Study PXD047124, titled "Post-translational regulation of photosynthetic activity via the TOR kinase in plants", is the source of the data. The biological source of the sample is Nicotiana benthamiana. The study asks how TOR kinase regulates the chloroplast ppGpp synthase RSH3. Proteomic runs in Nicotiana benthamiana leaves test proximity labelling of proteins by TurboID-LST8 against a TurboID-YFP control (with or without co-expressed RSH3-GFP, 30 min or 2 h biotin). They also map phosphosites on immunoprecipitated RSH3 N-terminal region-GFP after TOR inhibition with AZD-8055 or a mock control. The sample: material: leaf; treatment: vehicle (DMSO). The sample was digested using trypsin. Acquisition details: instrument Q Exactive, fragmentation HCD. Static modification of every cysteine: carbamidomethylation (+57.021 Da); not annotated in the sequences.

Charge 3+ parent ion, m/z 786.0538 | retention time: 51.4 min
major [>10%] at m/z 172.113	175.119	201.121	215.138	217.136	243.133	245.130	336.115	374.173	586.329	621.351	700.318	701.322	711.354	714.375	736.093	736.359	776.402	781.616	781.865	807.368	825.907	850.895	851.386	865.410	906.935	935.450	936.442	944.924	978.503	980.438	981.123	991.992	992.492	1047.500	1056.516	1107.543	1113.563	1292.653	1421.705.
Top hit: MLELGYDIEGKELEDLFWR 70% or MLELGYDIEGKELEDIFWR 30%
I/L variants: identical fragment masses.
Precursor neutral mass: 2355.140 Da
Peak annotations, assuming the first:
175.12	y1
621.35	y4
865.41	y6
978.50	y7
1107.54	y8
1292.65	y10
1421.71	y11
711.35	y11 2+
906.94	y14 2+
991.99	y16 2+
1056.52	y17 2+
245.13	b2
374.17	b3
935.45	b8
1047.50	y17-H2O 2+
217.14	a2
215.14	internal LE-CO
243.13	internal LE
336.12	internal GYD
992.49	y16 2+ isotope